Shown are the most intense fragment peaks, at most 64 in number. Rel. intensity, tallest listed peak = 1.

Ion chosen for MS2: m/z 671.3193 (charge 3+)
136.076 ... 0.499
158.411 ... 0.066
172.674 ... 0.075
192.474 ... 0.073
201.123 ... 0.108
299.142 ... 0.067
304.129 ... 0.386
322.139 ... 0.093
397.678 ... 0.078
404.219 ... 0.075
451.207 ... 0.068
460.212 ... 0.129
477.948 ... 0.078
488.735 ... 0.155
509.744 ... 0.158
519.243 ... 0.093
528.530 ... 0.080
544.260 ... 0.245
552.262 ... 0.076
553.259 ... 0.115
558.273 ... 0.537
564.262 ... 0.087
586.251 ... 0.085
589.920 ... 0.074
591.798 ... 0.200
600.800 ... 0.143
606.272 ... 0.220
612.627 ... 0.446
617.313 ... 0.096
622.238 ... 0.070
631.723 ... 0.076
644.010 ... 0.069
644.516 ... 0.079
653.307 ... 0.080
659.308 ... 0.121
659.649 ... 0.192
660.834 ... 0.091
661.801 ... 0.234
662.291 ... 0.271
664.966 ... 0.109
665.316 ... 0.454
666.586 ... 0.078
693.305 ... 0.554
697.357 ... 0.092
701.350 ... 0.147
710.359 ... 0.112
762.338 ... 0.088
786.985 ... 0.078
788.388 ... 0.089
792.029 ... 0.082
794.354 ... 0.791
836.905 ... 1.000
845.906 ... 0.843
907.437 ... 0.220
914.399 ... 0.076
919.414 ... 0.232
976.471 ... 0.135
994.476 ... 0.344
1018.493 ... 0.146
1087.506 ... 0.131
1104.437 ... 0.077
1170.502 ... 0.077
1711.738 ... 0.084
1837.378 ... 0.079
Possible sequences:
1. ASYPSSPASAVSLTSSDEGAK | high
Mods: none; Monoisotopic mass: 2010.9382 Da; Mass error: -1.1 ppm; Measured neutral mass: 2010.936 Da
Peaks accounted for: imm Y = 136.076; y2-NH3 = 201.123; b3-H2O = 304.129; b3 = 322.139; y8 2+ = 397.678; y4 = 404.219; y10-H2O 2+ = 488.735; y5 = 519.243; y6 = 606.272; y13-H2O 2+ = 617.313; y14-NH3 2+ = 653.307; p-H2O 3+ = 665.316; y7 = 693.305; y15-H2O 2+ = 701.350; y15 2+ = 710.359; y17-H2O 2+ = 788.388; y8 = 794.354; y18-H2O 2+ = 836.905; y18 2+ = 845.906; y9 = 907.437; b10 = 919.414; y10-H2O = 976.471; y10 = 994.476; b11 = 1018.493; b12-H2O = 1087.506

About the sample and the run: Experimental condition: run type: standard. Fragmented using HCD. The peptides are synthetic standards.